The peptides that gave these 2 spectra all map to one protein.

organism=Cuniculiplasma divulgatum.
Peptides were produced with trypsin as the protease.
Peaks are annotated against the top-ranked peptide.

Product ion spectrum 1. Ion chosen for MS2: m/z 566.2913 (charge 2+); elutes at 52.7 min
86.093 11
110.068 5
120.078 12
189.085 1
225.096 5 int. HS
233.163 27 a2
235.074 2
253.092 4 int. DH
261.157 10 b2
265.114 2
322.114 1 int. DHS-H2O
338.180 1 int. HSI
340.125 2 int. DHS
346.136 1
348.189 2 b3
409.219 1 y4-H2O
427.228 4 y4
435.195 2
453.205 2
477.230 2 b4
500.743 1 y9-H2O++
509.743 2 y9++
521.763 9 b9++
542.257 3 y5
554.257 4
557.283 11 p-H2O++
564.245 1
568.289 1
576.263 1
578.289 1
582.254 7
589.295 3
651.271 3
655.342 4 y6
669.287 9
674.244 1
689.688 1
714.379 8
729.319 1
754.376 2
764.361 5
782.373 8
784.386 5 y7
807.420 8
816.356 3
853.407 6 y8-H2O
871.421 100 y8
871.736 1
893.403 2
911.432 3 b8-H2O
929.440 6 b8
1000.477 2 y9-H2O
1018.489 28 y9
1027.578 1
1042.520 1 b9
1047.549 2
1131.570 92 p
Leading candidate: IFSEIDHSIA (confidence 0.99)

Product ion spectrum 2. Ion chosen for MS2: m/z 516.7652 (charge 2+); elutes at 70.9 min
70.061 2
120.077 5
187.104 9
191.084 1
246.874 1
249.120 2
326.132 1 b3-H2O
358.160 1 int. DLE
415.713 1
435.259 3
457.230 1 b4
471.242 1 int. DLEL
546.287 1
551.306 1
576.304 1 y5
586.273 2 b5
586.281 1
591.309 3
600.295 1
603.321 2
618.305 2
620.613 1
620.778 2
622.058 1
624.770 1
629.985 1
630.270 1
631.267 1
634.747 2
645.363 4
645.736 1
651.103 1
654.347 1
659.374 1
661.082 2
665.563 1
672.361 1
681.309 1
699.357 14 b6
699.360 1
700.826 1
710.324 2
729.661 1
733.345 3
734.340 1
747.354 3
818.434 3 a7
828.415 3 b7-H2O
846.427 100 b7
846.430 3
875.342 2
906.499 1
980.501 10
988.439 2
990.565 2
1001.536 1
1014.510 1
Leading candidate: EVDLELFPA (confidence 0.90)

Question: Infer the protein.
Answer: DUF302 domain-containing protein (CPM_1598, A0A1N5W1Q0).

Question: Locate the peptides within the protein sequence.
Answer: IFSEIDHSIA (34-43), EVDLELFPA (46-54).

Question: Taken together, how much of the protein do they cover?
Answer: The covered part amounts to 19 of 134 residues (14%).